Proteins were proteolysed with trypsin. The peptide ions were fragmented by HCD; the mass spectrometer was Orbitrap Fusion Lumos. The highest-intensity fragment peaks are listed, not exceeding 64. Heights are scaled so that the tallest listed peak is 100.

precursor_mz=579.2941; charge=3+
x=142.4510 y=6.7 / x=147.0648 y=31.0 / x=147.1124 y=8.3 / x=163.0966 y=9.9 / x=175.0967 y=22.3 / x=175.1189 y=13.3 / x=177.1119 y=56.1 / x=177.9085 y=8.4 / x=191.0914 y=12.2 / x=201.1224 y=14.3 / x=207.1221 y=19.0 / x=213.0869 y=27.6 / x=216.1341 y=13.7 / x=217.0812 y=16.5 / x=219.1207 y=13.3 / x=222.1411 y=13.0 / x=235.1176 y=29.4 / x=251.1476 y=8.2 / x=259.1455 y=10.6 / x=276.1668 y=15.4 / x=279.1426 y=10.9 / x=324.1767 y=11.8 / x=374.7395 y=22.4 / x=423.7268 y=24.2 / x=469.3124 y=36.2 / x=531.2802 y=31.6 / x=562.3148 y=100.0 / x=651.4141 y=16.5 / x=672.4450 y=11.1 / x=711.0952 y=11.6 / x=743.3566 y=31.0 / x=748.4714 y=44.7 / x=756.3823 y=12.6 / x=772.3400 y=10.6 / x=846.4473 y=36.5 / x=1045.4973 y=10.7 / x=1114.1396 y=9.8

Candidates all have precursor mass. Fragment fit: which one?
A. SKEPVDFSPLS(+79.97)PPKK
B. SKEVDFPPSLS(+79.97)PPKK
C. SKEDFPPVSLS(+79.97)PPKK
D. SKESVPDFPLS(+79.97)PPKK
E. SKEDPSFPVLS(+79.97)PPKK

D (SKESVPDFPLS(+79.97)PPKK).

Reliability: 99%
Assignments:
y1+: 147.1124
b2+: 216.1341
y7-H3PO4++: 374.7395
y7++: 423.7268
y4+: 469.3124
b5+: 531.2802
y6-H3PO4+: 651.4141
b7+: 743.3566
y7-H3PO4+: 748.4714
y7+: 846.4473